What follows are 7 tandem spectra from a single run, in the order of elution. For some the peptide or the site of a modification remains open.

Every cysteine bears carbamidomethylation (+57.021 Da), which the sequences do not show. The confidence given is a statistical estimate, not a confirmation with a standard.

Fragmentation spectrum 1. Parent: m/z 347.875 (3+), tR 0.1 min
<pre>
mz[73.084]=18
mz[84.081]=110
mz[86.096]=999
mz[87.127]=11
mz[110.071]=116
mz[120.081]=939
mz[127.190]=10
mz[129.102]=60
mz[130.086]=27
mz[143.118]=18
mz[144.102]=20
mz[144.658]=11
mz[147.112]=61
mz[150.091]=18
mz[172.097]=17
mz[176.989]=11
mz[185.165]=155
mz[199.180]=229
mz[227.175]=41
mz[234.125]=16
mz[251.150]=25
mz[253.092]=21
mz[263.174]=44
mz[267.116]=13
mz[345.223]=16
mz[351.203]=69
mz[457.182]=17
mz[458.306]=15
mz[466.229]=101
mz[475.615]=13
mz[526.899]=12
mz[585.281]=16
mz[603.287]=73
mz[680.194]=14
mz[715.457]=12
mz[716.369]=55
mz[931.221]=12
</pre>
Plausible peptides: {"KIQSFYKK": "35%"}
Assignments: 147.112 [y1 +K], 129.102 [y1-H2O], 130.086 [y1-NH3], 84.081 [imm K-NH3], 86.096 [imm L/I], 120.081 [imm F]

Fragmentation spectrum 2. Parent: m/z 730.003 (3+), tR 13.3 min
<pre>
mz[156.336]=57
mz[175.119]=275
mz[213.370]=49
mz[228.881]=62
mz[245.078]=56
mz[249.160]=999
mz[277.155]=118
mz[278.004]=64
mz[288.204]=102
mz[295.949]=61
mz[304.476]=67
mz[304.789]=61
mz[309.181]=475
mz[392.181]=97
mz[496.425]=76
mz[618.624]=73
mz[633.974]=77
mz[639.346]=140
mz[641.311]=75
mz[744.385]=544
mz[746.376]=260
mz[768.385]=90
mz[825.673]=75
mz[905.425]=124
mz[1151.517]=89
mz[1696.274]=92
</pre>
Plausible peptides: {"YLDNFSEEREHESITYR": "90%"}
Assignments: 175.119 [y1 +R], 639.346 [y5], 768.385 [y6 +E], 277.155 [b2 +YL], 392.181 [b3 +D], 249.160 [a2]

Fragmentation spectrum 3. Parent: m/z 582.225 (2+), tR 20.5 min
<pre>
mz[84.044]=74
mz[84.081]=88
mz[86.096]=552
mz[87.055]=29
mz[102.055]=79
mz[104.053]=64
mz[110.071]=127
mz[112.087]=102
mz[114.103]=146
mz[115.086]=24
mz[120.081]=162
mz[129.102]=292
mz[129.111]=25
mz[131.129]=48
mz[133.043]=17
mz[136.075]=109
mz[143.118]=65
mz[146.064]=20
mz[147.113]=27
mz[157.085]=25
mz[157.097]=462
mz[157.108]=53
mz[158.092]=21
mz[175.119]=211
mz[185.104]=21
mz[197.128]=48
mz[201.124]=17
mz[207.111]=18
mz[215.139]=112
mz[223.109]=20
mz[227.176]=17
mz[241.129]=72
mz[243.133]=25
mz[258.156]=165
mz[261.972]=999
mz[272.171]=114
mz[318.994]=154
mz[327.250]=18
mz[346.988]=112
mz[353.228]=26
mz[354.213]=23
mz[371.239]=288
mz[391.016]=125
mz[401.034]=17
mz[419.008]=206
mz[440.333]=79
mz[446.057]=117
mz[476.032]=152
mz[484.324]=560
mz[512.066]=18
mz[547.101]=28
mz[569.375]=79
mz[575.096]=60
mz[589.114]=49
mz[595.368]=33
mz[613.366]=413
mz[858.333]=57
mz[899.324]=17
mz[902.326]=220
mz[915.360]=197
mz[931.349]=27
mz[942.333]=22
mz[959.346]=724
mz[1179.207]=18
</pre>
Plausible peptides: no confident match

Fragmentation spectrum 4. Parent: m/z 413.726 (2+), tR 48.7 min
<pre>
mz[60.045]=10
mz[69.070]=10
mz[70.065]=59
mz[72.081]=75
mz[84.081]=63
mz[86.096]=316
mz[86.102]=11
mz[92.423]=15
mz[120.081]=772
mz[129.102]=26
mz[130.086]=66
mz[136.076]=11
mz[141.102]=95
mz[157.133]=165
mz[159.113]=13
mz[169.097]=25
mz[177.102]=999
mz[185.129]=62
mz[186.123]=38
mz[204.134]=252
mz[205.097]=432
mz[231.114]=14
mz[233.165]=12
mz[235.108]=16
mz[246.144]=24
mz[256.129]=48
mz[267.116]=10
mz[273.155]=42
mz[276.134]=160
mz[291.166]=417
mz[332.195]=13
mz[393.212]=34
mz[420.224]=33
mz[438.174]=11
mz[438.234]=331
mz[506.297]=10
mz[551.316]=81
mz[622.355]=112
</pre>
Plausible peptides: no reliable match

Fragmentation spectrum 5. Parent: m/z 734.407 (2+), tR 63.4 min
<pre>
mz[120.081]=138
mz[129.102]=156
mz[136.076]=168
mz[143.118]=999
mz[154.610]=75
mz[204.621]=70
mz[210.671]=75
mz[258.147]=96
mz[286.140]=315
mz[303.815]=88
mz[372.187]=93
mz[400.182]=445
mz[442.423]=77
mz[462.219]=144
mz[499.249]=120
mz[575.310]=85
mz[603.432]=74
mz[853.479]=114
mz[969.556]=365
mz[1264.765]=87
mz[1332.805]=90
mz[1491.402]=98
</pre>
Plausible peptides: no peptide assigned

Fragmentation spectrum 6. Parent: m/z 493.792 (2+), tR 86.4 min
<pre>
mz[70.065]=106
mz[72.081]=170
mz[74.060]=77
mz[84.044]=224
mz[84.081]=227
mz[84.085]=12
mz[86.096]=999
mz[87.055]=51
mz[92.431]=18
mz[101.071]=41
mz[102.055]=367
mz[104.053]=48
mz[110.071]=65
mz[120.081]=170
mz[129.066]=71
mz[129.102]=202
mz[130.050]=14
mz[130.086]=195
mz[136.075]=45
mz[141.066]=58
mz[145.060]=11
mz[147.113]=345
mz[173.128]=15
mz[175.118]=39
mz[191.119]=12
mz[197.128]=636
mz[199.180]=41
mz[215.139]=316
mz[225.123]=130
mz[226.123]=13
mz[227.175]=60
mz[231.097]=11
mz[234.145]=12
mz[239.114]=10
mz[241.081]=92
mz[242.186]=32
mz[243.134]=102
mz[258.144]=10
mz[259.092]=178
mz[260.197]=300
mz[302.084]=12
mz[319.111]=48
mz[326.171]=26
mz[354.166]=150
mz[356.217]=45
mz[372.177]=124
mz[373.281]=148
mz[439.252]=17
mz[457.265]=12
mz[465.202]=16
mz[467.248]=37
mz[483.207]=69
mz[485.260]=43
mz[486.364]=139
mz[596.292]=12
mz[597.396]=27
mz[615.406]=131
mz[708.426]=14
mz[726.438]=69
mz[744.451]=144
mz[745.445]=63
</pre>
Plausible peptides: {"ELEELLLK": "98%"}
Assignments: 147.113 [y1 +K], 260.197 [y2 +L], 373.281 [y3 +L], 486.364 [y4 +L], 615.406 [y5 +E], 744.451 [y6 +E], 243.134 [b2 +EL], 372.177 [b3 +E], 129.102 [y1-H2O], 130.086 [y1-NH3], 242.186 [y2-H2O], 597.396 [y5-H2O], 726.438 [y6-H2O], 225.123 [b2-H2O], 354.166 [b3-H2O], 483.207 [b4-H2O], 596.292 [b5-H2O], 102.055 [a1], 215.139 [a2], 199.180 [internal-LL-CO], 227.175 [internal-LL], 231.097 [internal-EE-CO], 241.081 [internal-EE-H2O], 259.092 [internal-EE], 356.217 [internal-ELL], 485.260 [internal-LEEL], 84.044 [imm E-H2O], 84.081 [imm K-NH3], 86.096 [imm L/I], 226.123 [b2-H2O iso1], 745.445 [y6 iso1]

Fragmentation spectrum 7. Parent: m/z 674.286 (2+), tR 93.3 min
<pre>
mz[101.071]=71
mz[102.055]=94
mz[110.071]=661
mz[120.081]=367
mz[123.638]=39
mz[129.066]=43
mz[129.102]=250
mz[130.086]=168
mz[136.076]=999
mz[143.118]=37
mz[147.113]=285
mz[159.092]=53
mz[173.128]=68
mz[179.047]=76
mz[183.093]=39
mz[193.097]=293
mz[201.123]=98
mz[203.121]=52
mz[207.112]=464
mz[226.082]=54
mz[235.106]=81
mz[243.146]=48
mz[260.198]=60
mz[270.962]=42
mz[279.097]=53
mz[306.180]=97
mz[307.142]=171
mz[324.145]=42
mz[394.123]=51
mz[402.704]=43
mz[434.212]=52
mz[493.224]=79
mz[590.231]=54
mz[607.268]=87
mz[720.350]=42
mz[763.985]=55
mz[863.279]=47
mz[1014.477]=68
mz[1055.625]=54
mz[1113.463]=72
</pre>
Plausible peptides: {"AYDDYLNWCK": "95%"}
Assignments: 147.113 [y1 +K], 307.142 [y2 +C], 493.224 [y3 +W], 607.268 [y4 +N], 720.350 [y5 +L], 1113.463 [y8 +DDY], 235.106 [b2 +AY], 129.102 [y1-H2O], 130.086 [y1-NH3], 590.231 [y4-NH3], 207.112 [a2], 279.097 [internal-YD], 394.123 [internal-YDD], 136.076 [imm Y], 159.092 [imm W]

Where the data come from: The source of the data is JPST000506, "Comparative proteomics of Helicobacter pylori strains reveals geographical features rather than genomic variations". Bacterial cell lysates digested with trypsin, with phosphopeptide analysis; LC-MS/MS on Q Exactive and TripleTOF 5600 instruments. Conditions of this sample: organism: Helicobacter pylori. Digest: trypsin.